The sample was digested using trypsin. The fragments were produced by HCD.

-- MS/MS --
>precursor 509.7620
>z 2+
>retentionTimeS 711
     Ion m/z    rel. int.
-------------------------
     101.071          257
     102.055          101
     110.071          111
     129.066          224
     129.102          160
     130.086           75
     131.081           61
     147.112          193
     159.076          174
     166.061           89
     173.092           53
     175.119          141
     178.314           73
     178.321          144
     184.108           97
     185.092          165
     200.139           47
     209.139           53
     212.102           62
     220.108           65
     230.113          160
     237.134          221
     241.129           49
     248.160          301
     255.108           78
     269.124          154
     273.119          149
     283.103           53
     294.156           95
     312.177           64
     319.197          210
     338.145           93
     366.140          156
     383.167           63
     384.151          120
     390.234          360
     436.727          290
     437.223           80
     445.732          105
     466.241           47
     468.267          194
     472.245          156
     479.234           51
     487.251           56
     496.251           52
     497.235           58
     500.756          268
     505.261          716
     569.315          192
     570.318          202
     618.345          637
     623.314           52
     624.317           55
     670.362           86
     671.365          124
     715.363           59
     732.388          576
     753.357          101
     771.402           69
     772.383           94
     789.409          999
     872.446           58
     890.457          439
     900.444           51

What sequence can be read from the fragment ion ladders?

Precursor: m/z 509.7620; charge: 2+; neutral mass: 1017.509 Da.

Reading the y ions from the C-terminus, with water plus a proton (19.018) as the start:
y1 147.112: +128.094 = K
y2 248.160: +101.048 = T
y3 319.197: +71.037 = A
y4 390.234: +71.037 = A
y5 505.261: +115.027 = D
y6 618.345: +113.084 = L/I
y7 732.388: +114.043 = N
y8 789.409: +57.021 = G
y9 890.457: +101.048 = T
Whole peptide (MH+) minus the last y ion: 128.06 = a mass that would fit Q, or A + G

We read the b series from the N-terminus, starting from a proton (1.007):
b ion 129.066: +128.059 = a mass that would fit Q, or A + G
b ion 230.113: +101.047 = T

These singly charged ions give only part of the sequence: [128.059 Da]TGNLDAATK. L stands for leucine or isoleucine, which have the same mass.

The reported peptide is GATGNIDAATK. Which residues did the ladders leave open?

GA weighs 128.059, for the gap of 128.059.
Calculated mass 1017.509 Da; observed 1017.509 Da.

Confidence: 0.99
Fragment annotation: y1 at 147.112; y2 at 248.160; y3 at 319.197; y4 at 390.234; y5 at 505.261; y6 at 618.345; y7 at 732.388; y8 at 789.409; y9 at 890.457; y9²⁺ at 445.732; b2 at 129.066; b3 at 230.113; y1-H2O at 129.102; y1-NH3 at 130.086; y5-H2O at 487.251; y7-NH3 at 715.363; y8-H2O at 771.402; y8-NH3 at 772.383; y9-H2O at 872.446; y9-H2O²⁺ at 436.727; y9-NH3²⁺ at 437.223; y10-H2O²⁺ at 472.245; b3-H2O at 212.102; b4-H2O at 269.124; b5-H2O at 383.167; b5-NH3 at 384.151; b6-H2O at 496.251; b6-NH3 at 497.235; b9-H2O at 753.357; a2 at 101.071; precursor-H2O²⁺ at 500.756; internal TG-CO at 131.081; internal TG at 159.076; internal AT at 173.092; internal TGN-H2O at 255.108; internal TGN at 273.119